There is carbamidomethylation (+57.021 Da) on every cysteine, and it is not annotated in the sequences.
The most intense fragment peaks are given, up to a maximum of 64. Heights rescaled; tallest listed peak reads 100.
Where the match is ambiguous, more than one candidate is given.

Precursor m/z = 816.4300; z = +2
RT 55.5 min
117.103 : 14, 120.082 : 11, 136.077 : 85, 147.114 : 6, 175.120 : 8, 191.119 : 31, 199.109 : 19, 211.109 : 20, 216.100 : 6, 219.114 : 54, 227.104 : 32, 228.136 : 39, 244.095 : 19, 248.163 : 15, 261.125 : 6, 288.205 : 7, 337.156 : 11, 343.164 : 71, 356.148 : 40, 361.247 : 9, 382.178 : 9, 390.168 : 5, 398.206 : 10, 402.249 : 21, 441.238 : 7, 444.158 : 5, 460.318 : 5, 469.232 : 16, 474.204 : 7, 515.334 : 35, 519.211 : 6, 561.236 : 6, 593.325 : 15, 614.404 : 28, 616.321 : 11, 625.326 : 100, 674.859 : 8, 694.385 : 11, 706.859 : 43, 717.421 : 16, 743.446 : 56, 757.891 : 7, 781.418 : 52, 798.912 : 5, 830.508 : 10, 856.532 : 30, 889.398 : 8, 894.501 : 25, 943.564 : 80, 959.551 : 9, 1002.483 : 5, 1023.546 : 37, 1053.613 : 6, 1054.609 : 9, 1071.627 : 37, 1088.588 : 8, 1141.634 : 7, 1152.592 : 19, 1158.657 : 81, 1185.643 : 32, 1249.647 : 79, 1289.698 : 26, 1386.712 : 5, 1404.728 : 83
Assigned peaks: 175.120 -> y(1); 288.205 -> y(2); 402.249 -> y(3); 515.334 -> y(4); 614.404 -> y(5); 743.446 -> y(6); 856.532 -> y(7); 943.564 -> y(8); 1071.627 -> y(9); 1158.657 -> y(10); 1289.698 -> y(11); 1404.728 -> y(12); 228.136 -> b(2); 343.164 -> b(3); 474.204 -> b(4); 561.236 -> b(5); 1053.613 -> y(9)-H2O; 1141.634 -> y(10)-NH3; 1386.712 -> y(12)-H2O; 757.891 -> y(13)-H2O++; 211.109 -> b(2)-NH3; 216.100 -> int SQ; 244.095 -> int QN[Deamidated]
Likeliest peptide: VQN[Deamidated]MSQSIEVLNLR - secure, 99%
Modifications: deamidation on N3; Molecular formula: C68H118N20O24S; Theoretical neutral mass: 1630.8349 Da; Precursor error: +6.5 ppm; Bonds covered: 12 of 13; Protein match: Noelin-3 (OLFM3, Q96PB7); Location: 93-106; Order not fixed by the main ion series: V1-Q2

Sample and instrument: The biological source of the sample is Homo sapiens. Enzyme used for proteolysis: trypsin. Fragmentation was done with HCD.